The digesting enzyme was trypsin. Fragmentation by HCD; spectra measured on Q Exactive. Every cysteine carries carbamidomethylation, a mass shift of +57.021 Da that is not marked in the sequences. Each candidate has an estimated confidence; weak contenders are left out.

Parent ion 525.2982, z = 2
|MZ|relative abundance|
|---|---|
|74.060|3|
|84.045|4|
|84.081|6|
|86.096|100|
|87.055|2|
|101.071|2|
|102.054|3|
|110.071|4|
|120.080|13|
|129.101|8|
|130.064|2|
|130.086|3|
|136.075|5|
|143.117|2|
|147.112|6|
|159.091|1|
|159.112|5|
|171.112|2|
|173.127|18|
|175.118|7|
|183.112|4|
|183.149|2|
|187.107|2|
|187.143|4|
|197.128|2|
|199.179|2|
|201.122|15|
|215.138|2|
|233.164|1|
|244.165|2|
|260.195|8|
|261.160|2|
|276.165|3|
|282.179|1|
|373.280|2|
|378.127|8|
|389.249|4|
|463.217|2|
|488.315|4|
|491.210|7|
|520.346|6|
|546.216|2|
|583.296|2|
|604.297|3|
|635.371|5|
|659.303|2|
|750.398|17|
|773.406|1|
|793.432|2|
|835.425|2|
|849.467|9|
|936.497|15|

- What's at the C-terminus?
  Lysine, written K.

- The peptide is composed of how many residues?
  A total of 9 residues.

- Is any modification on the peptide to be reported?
  Yes, modified as follows: deamidation on N4.

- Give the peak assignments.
  y_1 +K (147.112); y_2 +I (260.195); y_3 +I (373.280); y_4 +F (520.346); y_5 +D (635.371); y_6 +N[Deamidated] (750.398); y_7 +V (849.467); y_8 +S (936.497); b_2 +IS (201.122); y_1-18 (129.101); y_1-17 (130.086); b_2-18 (183.112); b_3-18 (282.179); b_6-18 (659.303); a_2 (173.127); int. SV-28 (159.112); int. SV (187.107); int. FI-28 (233.164); int. FI (261.160); int. N[Deamidated]DF (378.127); int. N[Deamidated]DFI (491.210); imm(K-17) (84.081); imm(L/I) (86.096); imm(F) (120.080)

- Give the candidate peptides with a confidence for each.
  ISVN[Deamidated]DFIIK (prob. 99%)

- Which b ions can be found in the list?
  b2.